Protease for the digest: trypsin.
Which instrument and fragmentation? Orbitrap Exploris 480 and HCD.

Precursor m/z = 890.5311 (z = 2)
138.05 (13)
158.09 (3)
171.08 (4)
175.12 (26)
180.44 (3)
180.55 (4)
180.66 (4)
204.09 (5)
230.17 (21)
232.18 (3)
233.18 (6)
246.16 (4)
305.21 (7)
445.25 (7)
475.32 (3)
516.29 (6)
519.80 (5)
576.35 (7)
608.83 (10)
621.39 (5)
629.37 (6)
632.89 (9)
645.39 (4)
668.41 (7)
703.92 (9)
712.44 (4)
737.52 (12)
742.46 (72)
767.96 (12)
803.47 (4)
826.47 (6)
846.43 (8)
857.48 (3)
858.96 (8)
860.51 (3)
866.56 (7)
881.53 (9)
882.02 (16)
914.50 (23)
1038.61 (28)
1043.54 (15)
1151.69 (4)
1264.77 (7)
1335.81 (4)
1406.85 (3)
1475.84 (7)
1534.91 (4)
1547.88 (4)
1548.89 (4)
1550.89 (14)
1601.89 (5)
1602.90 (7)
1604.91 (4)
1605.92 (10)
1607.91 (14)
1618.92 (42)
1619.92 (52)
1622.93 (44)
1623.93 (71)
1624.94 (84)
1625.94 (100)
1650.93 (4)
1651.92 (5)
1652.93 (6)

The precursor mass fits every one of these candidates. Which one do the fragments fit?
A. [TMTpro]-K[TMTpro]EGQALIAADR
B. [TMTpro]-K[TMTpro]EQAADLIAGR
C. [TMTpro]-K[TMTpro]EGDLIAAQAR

Answer: C

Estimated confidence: 99%
Identified fragments:
y1+ +R: 175.12
y2+ +A: 246.16
y4+ +AQ: 445.25
y5+ +A: 516.29
y6+ +I: 629.37
y7+ +L: 742.46
y8+ +D: 857.48
y9+ +G: 914.50
y10+ +E: 1043.54
b1+ +[TMTpro]-K[TMTpro]: 737.52
b2+ +E: 866.56
b4+ +GD: 1038.61
b5+ +L: 1151.69
b5++: 576.35
b6+ +I: 1264.77
b6++: 632.89
b7+ +A: 1335.81
b7++: 668.41
b8+ +A: 1406.85
b8++: 703.92
b9+ +Q: 1534.91
b9++: 767.96
b10++ +A: 803.47
y1-NH3+: 158.09
precursor-H2O++: 881.53
precursor-NH3++: 882.02
cleaved tag: 305.21